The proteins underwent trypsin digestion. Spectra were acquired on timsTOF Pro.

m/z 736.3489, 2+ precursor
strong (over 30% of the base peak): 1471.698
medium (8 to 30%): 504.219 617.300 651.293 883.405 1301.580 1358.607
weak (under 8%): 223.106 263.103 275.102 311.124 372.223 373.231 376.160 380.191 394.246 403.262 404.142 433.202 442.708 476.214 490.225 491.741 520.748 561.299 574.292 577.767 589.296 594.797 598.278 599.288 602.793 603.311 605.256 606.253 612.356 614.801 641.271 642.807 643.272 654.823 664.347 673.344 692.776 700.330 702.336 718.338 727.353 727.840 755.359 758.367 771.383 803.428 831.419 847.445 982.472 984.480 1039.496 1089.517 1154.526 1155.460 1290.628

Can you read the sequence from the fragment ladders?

At charge 2+, a precursor m/z of 736.3489 gives a neutral mass of 1470.683 Da.

y ions in order from the C-terminus, measured from water plus a proton (19.018):
y ion 376.160: +357.142 = an open gap
y ion 504.219: +128.059 = a gap (could be Q, or A + G, in either order)
y ion 641.271: +137.052 = H
y ion 883.405: +242.134 = a gap (could be E + L/I, or K + N, in either order)
y ion 982.472: +99.067 = V
y ion 1039.496: +57.024 = G
y ion 1154.526: +115.030 = D
y ion 1301.580: +147.054 = F
y ion 1358.607: +57.027 = G
Spacing between the final y ion and MH+: 113.08 = L/I

Reading the b ions from the N-terminus, with a proton (1.007) as the start:
b ion 433.202: +432.195 = an open gap
b ion 490.225: +57.023 = G
b ion 589.296: +99.071 = V
b ion 718.338: +129.042 = E
b ion 831.419: +113.081 = L/I
b ion 1290.628: +459.209 = an open gap
MH+ minus water minus the last b ion: 163.05 = Y

Given the precursor mass, the b ion at 1290.628 and the y ion at 376.160 break bonds that are 194.09 apart: a gap (could be G + H, or P + P, in either order)

From these steps alone: LGFDGVELH<128.059><194.09>Y. Read L as L or I.

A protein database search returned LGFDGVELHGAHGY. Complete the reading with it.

Gap 128.059 -> GA (128.059)
Gap 194.09 -> HG (194.080)
Whole peptide: calculated 1470.689 Da, measured 1470.683.

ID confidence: 99%
Peaks accounted for:
263.103: int(FD)
376.160: y3+
380.191: int(ELH)
433.202: b4+
490.225: b5+
491.741: y9++
504.219: y5+
561.299: a6+
577.767: y11++
589.296: b6+
617.300: b12++
641.271: y6+
651.293: y12++
700.330: b7-H2O+
718.338: b7+
727.353: p-H2O++
727.840: p-NH3++
803.428: a8+
831.419: b8+
883.405: y8+
982.472: y9+
1039.496: y10+
1154.526: y11+
1290.628: b13+
1301.580: y12+
1358.607: y13+
1471.698: p+